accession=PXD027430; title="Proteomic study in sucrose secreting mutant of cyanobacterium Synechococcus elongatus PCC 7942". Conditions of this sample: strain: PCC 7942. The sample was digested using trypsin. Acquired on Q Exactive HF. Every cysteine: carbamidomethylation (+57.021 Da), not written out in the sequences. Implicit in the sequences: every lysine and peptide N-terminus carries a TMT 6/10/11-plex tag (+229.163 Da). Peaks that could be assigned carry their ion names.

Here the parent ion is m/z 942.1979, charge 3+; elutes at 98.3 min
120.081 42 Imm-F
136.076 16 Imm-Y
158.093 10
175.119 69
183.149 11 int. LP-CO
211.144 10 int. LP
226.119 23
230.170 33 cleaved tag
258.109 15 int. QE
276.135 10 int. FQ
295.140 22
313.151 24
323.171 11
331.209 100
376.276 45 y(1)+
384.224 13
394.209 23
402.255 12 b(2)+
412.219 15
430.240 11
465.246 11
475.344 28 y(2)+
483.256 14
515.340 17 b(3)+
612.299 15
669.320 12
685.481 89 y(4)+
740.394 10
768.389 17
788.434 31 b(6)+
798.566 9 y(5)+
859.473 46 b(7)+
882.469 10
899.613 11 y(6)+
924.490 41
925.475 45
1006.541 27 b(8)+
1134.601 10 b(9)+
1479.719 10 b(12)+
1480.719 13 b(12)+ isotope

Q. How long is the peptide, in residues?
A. It contains 22 residues.

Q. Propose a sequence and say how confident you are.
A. TAIGTDAFQETDIYGITLPIVK, almost certain

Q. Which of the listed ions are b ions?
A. b2, b3, b6, b7, b8, b9 and b12.

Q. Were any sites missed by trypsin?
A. Zero.

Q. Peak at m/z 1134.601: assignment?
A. m/z 1134.601, ion b(9)+, the first 9 residues (TAIGTDAFQ), charge 1+.

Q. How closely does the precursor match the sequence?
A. Compared with the calculated m/z (942.1965), the error amounts to +1.5 ppm.